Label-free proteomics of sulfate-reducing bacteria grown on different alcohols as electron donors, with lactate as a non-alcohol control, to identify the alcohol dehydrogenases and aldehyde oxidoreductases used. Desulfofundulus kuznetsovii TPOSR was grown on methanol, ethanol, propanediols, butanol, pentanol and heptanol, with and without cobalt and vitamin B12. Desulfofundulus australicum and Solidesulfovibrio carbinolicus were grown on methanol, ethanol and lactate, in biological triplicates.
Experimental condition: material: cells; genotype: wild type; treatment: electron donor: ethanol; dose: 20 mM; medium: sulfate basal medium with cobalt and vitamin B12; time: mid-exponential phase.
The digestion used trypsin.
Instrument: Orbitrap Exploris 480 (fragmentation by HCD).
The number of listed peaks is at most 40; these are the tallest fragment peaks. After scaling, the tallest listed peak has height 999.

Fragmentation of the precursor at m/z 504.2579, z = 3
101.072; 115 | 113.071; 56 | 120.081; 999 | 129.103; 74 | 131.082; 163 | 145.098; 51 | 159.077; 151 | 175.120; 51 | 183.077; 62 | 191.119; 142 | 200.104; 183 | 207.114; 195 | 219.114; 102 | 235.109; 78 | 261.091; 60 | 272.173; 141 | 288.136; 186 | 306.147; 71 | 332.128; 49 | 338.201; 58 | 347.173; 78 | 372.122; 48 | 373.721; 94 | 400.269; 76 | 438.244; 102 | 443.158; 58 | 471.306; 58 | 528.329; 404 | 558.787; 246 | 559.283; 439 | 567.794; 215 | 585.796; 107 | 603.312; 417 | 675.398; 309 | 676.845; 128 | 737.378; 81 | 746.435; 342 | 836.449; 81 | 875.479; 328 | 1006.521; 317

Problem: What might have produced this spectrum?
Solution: ASFAQMEAFGAKPR - high

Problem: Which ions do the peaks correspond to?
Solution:
175.120  y1
272.173  y2
400.269  y3
471.306  y4
528.329  y5
675.398  y6
338.201  y6^2
746.435  y7
373.721  y7^2
875.479  y8
438.244  y8^2
1006.521  y9
567.794  y10^2
603.312  y11^2
676.845  y12^2
159.077  b2
306.147  b3
558.787  y10-H2O^2
559.283  y10-NH3^2
288.136  b3-H2O
131.082  a2
191.119  internal FA-CO
200.104  internal AQ
207.114  internal SF-CO
219.114  internal FA
235.109  internal SF
261.091  internal ME
332.128  internal MEA
347.173  internal FAQ
101.072  Imm-Q
120.081  Imm-F

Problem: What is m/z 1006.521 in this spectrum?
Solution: Assignment for m/z 1006.521: y9, i.e. the last 9 residues (MEAFGAKPR), charge 1+.